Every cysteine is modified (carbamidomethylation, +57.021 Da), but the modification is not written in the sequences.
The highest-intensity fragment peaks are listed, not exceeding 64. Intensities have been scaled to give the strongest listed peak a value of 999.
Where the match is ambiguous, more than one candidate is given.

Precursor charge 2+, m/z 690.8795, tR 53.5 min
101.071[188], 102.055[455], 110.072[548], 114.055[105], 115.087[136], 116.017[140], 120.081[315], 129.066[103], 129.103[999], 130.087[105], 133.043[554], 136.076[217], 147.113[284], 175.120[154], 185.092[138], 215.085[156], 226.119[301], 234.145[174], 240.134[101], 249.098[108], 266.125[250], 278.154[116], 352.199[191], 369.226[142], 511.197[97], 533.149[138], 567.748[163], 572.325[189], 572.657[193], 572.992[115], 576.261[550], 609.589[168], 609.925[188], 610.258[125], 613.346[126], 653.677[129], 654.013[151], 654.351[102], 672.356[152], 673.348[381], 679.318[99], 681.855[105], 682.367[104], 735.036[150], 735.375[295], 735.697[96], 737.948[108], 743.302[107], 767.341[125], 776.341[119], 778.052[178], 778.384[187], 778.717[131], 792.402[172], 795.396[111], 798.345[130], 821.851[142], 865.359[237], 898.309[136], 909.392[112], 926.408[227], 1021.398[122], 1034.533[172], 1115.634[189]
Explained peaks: 147.113 -> y1 +K, 234.145 -> y2 +S, 1115.634 -> y10, 266.125 -> b2 +HQ, 679.318 -> b6, 792.402 -> b7 +I, 1034.533 -> b9 +LE, 129.103 -> y1-H2O, 130.087 -> y1-NH3, 572.325 -> y5-NH3, 613.346 -> y11-H2O++, 249.098 -> b2-NH3, 682.367 -> precursor-NH3++, 101.071 -> imm(Q), 102.055 -> imm(E), 110.072 -> imm(H)
Candidate sequences:
#1 HQQEGVILELSK	almost certain
Molecular formula: C60H101N17O20
Calculated monoisotopic mass: 1379.7409 Da
Precursor mass error: +2.6 ppm
Explained intensity: 33%
Neutral mass: 1379.744 Da

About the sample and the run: Sample conditions: material: tempeh; extract: SDS lysate, S-Trap tryptic peptides. Digestion was done with trypsin. Setup: Orbitrap Exploris 480, HCD.